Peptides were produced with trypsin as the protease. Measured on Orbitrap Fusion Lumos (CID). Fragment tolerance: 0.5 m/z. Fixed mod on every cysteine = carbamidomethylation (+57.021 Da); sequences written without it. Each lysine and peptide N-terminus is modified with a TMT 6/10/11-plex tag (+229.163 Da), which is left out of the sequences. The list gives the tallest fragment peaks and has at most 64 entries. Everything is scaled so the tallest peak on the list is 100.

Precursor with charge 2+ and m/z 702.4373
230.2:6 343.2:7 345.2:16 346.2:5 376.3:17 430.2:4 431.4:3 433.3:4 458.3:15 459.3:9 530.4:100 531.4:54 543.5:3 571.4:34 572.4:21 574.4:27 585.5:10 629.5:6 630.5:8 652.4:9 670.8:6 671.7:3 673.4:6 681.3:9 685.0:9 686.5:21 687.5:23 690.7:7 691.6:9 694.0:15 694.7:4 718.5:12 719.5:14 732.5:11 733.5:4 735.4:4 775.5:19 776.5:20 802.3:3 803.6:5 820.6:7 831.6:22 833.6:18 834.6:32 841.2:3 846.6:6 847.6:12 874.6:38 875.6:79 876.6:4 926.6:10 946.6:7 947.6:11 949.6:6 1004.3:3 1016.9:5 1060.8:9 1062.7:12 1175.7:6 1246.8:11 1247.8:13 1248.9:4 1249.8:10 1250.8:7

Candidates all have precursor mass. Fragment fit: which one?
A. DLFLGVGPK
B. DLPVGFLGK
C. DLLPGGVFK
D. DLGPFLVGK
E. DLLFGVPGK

Best fit: E

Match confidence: 99%
Assigned peaks: 376.3 [y1 +K]; 433.3 [y2 +G]; 530.4 [y3 +P]; 629.5 [y4 +V]; 686.5 [y5 +G]; 833.6 [y6 +F]; 946.6 [y7 +L]; 345.2 [b1 +D]; 458.3 [b2 +L]; 571.4 [b3 +L]; 718.5 [b4 +F]; 775.5 [b5 +G]; 874.6 [b6 +V]; 430.2 [a2]; 543.5 [a3]; 846.6 [a6]